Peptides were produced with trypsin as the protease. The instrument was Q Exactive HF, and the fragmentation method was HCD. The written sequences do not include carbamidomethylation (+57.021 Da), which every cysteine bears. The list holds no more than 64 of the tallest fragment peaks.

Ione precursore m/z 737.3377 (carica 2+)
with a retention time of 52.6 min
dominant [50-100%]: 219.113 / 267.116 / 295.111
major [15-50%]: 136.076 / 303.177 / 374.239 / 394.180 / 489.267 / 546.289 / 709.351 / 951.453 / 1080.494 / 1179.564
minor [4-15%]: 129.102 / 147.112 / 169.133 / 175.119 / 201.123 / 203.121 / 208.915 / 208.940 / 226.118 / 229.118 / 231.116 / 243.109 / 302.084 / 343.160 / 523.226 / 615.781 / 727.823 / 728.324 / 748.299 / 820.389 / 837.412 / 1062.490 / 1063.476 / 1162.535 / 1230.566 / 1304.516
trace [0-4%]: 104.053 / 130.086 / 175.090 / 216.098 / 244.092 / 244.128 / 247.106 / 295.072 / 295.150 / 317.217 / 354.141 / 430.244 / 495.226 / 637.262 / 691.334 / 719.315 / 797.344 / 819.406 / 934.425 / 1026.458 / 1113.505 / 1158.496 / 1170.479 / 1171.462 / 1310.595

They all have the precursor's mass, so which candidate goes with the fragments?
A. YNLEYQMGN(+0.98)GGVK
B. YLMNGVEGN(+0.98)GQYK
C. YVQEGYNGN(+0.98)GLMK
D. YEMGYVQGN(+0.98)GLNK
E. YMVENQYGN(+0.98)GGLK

Answer: E

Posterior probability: 0.99
Fragment annotation: y1+ +K = 147.112, y3+ +GL = 317.217, y4+ +G = 374.239, y5+ +N(+0.98) = 489.267, y6+ +G = 546.289, y7+ +Y = 709.351, y8+ +Q = 837.412, y9+ +N = 951.453, y10+ +E = 1080.494, y11+ +V = 1179.564, y12+ +M = 1310.595, b2+ +YM = 295.111, b3+ +V = 394.180, b4+ +E = 523.226, b5+ +N = 637.262, y1-H2O+ = 129.102, y1-NH3+ = 130.086, y8-NH3+ = 820.389, y9-NH3+ = 934.425, y10-H2O+ = 1062.490, y10-NH3+ = 1063.476, y11-NH3+ = 1162.535, b6-NH3+ = 748.299, a2+ = 267.116, a4+ = 495.226, internal-VE-CO = 201.123, internal-MV-CO = 203.121, internal-EN-CO = 216.098, internal-VE = 229.118, internal-MV = 231.116, internal-NQ = 243.109, internal-EN = 244.092, internal-VEN = 343.160, Imm-M = 104.053, Imm-Y = 136.076